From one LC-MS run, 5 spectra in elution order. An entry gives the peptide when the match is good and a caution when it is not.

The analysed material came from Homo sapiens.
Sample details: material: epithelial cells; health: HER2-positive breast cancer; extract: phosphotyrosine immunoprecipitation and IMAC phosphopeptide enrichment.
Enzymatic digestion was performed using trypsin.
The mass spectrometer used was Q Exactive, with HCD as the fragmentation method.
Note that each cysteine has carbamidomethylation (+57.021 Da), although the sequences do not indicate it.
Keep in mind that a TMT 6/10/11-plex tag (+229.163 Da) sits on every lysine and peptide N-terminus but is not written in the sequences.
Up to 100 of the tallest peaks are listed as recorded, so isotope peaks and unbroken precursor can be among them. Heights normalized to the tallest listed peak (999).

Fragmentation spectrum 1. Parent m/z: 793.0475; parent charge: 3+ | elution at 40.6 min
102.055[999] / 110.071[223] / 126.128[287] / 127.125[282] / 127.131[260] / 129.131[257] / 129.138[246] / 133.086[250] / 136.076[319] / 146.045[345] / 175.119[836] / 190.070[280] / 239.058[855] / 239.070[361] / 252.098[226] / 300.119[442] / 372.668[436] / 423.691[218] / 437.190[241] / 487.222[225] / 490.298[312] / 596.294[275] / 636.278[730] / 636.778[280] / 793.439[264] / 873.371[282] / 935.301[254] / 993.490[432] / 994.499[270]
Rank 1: RY(ph)DEVPSDLPYQDTTIR
Confidence in the match: probable
Close rivals: nothing close
Assigned peaks:
immonium E	102.055
y(1)+	175.119
b(8)++	636.278
internal PSD	300.119
b(3)++	372.668
immonium Y	136.076
y(4)+	490.298
reporter	126.128
b(4)+	873.371
reporter	127.125
b(8)++ isotope	636.778
reporter	127.131
reporter	129.131
reporter	129.138
b(4)++	437.190

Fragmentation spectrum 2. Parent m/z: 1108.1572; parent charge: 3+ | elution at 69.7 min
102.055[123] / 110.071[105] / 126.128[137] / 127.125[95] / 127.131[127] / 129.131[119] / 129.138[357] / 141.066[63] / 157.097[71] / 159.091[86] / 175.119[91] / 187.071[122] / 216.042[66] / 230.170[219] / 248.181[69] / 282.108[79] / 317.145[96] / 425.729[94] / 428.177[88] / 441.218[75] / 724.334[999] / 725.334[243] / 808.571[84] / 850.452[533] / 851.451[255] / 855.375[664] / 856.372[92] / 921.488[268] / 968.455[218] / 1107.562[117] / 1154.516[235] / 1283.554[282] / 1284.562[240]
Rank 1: SYEDMIGEEVPSDQY(ph)YWAPLAQHER
Confidence in the match: possible
Close rivals: SYEDMIGEEVPSDQYY(ph)WAPLAQHER (unlikely); SYEDMIGEEVPS(ph)DQYYWAPLAQHER (unlikely)
These differ only in where the modification sits.
Assigned peaks, taking the likeliest candidate:
b(4)+	724.334
b(5)+	855.375
y(7)+	850.452
reporter	129.138
b(9)+	1283.554
y(8)+	921.488
y(7)+ isotope	851.451
b(4)+ isotope	725.334
b(9)+ isotope	1284.562
b(8)+	1154.516
tag ion	230.170
b(6)+	968.455
reporter	126.128
reporter	127.131
immonium E	102.055
internal GE	187.071
reporter	129.131
immonium H	110.071
reporter	127.125
y(7)++	425.729
b(5)+ isotope	856.372
y(1)+	175.119
internal PSDQ	428.177
immonium W	159.091
y(3)+	441.218
immonium Y(ph)	216.042

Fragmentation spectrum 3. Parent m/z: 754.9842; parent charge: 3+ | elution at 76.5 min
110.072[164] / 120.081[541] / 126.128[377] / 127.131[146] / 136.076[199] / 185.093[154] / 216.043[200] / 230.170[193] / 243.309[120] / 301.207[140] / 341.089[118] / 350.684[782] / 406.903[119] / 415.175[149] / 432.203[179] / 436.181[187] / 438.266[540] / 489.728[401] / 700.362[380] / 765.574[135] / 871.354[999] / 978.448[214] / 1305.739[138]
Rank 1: AHFDYDPSDDPY(ph)VPCR
Confidence in the match: probable
Close rivals: nothing close
Assigned peaks:
y(6)+	871.354
b(4)++	350.684
immonium F	120.081
b(2)+	438.266
b(6)++	489.728
b(4)+	700.362
reporter	126.128
b(6)+	978.448
immonium Y(ph)	216.043
immonium Y	136.076
tag ion	230.170
y(6)++	436.181
y(3)+	432.203
immonium H	110.072
internal PS	185.093
y(3)-NH3+	415.175
reporter	127.131
b(1)+	301.207
internal PY(ph)	341.089

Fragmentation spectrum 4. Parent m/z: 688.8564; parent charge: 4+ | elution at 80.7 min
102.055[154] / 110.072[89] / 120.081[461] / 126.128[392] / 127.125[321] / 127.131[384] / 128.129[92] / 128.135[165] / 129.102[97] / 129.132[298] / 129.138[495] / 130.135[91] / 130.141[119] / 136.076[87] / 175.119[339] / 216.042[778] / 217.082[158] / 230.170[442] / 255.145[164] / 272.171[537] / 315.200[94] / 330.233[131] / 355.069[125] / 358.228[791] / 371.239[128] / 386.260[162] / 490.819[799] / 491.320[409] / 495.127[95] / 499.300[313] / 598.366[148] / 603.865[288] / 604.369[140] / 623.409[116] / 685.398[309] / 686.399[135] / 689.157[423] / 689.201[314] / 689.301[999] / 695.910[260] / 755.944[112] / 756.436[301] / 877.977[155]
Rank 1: QPAPKPEPSFSEY(ph)ASVQVPR
Confidence in the match: likely
Close rivals: QPAPKPEPSFS(ph)EYASVQVPR (unlikely)
These differ only in where the modification sits.
Assigned peaks, taking the likeliest candidate:
b(5)++	490.819
b(1)+	358.228
immonium Y(ph)	216.042
y(2)+	272.171
reporter	129.138
immonium F	120.081
tag ion	230.170
b(5)++ isotope	491.320
reporter	126.128
reporter	127.131
y(1)+	175.119
reporter	127.125
y(4)+	499.300
y(6)+	685.398
y(7)+	756.436
reporter	129.132
b(7)++	603.865
b(9)++	695.910
reporter	128.135
y(2)-NH3+	255.145
internal SE	217.082
immonium E	102.055
y(5)+	598.366
b(7)++ isotope	604.369
y(6)+ isotope	686.399
a(1)+	330.233
y(3)+	371.239
reporter	130.141
internal PAPK	623.409
reporter	128.129
reporter	130.135
immonium Y	136.076

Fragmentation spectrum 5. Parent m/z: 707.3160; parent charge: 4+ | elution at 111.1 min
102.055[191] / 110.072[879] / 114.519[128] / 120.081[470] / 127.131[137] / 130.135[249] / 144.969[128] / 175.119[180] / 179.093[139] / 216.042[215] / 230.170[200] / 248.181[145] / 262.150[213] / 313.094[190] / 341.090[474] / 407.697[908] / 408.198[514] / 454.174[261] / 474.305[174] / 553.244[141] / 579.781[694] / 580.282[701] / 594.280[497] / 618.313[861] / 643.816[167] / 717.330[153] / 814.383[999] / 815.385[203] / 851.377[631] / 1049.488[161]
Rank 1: LCDFGSASHVADNDIT(ph)PY(ph)LVSR
Confidence in the match: possible
Close rivals: LCDFGS(ph)ASHVADNDITPY(ph)LVSR (unlikely); LCDFGSAS(ph)HVADNDITPY(ph)LVSR (unlikely)
These differ only in where the modification sits.
Assigned peaks, taking the likeliest candidate:
y(6)+	814.383
y(6)++	407.697
immonium H	110.072
b(3)+	618.313
b(14)-NH3++	851.377
y(6)++ isotope	408.198
internal PY(ph)	341.090
immonium F	120.081
internal PY(ph)L	454.174
reporter	130.135
immonium Y(ph)	216.042
y(2)+	262.150
y(6)+ isotope	815.385
tag ion	230.170
internal PY(ph)-CO	313.094
y(1)+	175.119
y(4)+	474.305
b(8)-H2O+	1049.488
y(5)+	717.330
internal PY(ph)LV	553.244
reporter	127.131